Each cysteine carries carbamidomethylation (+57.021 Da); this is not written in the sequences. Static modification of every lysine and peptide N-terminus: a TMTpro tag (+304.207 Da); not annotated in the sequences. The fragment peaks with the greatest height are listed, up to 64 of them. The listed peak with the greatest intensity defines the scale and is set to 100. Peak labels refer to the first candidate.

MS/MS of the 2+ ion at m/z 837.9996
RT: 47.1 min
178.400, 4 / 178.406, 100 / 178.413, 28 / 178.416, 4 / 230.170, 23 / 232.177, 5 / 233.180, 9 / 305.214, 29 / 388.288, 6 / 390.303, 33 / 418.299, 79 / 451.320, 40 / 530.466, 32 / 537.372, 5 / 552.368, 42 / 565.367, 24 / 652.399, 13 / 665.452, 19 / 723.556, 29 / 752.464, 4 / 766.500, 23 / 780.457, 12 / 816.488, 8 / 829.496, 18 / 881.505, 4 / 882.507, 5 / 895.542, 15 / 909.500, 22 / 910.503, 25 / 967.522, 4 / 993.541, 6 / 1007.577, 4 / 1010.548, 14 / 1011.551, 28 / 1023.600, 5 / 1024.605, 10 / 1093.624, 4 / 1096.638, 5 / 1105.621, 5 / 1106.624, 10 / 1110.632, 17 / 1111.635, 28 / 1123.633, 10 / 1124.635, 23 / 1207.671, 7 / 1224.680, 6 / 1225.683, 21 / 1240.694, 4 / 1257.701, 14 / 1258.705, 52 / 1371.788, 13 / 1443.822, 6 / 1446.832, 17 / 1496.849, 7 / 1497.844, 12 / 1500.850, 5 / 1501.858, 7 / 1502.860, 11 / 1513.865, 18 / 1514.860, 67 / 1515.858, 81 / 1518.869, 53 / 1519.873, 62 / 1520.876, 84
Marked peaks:
418.299 → b1
552.368 → y2
451.320 → y1
390.303 → a1
305.214 → tag ion
910.503 → b5 iso1
565.367 → b2
766.500 → y4
909.500 → b5
665.452 → y3
1110.632 → y7
895.542 → y5
1010.548 → b6
1257.701 → y8
652.399 → b3
780.457 → b4
1123.633 → b7
1224.680 → b8
1023.600 → y6
537.372 → a2
1105.621 → b7-H2O
752.464 → a4
881.505 → a5
Top hit: IFSQETLTK
Reliability: 0.99
Not ruled out: none
Modified residues: only the fixed ones
Chemical formula: C64[13C]14H129N13[15N]4O22
Theoretical neutral mass: 1673.9849 Da
Precursor mass error: -0.2 ppm
Bond coverage: 8 of 8
Order not fixed by the main ion series: none

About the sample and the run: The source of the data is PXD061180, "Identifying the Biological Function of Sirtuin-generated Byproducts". Source species: Homo sapiens. The sample: strain: HCT116; material: cell lysate; extract: soluble fraction after 48-58 °C heat gradient; multiplexed treatments: water control, O-acetyl-ADP-ribose, ADP-ribose, nicotinamide, NAD, AMP (1 mM each). Digestion of the proteins employed trypsin. Instrument and fragmentation method: Orbitrap Fusion Lumos, HCD.